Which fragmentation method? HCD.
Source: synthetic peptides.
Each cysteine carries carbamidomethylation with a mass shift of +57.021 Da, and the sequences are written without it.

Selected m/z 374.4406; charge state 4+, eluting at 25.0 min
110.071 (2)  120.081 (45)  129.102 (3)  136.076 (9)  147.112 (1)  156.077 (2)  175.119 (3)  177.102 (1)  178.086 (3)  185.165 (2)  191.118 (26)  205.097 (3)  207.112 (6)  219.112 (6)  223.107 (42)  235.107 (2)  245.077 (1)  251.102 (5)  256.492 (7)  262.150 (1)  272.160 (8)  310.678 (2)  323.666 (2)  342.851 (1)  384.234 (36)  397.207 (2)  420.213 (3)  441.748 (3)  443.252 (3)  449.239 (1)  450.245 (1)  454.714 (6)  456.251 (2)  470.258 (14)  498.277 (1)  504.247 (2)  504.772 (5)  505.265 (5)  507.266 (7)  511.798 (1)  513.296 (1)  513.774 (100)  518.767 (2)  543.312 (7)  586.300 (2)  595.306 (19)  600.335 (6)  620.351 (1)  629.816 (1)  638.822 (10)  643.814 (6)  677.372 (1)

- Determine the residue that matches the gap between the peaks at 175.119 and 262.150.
  Spacing 87.031 -> serine (S), residue mass 87.032.

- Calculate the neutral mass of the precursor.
  1493.733 Da = 4 × (m/z − 1.00728).

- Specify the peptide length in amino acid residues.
  Residue count: 13.

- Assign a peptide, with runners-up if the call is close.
  AFSYSGDLRVHSR, probability 0.99

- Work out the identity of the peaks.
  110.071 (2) [H immonium]  120.081 (45) [F immonium]  129.102 (3) [?]  136.076 (9) [Y immonium]  147.112 (1) [?]  156.077 (2) [?]  175.119 (3) [y(1)]  177.102 (1) [?]  178.086 (3) [?]  185.165 (2) [?]  191.118 (26) [a(2)]  205.097 (3) [?]  207.112 (6) [int(FS-28)]  219.112 (6) [b(2)]  223.107 (42) [int(SY-28)]  235.107 (2) [int(FS)]  245.077 (1) [?]  251.102 (5) [int(SY)]  256.492 (7) [y(6)^3]  262.150 (1) [y(2)]  272.160 (8) [?]  310.678 (2) [?]  323.666 (2) [?]  342.851 (1) [y(9)^3]  384.234 (36) [y(6)^2]  397.207 (2) [y(10)^3]  420.213 (3) [?]  441.748 (3) [y(7)^2]  443.252 (3) [?]  449.239 (1) [?]  450.245 (1) [?]  454.714 (6) [?]  456.251 (2) [?]  470.258 (14) [y(8)^2]  498.277 (1) [y(4)]  504.247 (2) [?]  504.772 (5) [y(9)-18^2]  505.265 (5) [y(9)-17^2]  507.266 (7) [?]  511.798 (1) [?]  513.296 (1) [?]  513.774 (100) [y(9)^2]  518.767 (2) [?]  543.312 (7) [?]  586.300 (2) [y(10)-18^2]  595.306 (19) [y(10)^2]  600.335 (6) [?]  620.351 (1) [?]  629.816 (1) [y(11)-18^2]  638.822 (10) [y(11)^2]  643.814 (6) [?]  677.372 (1) [?]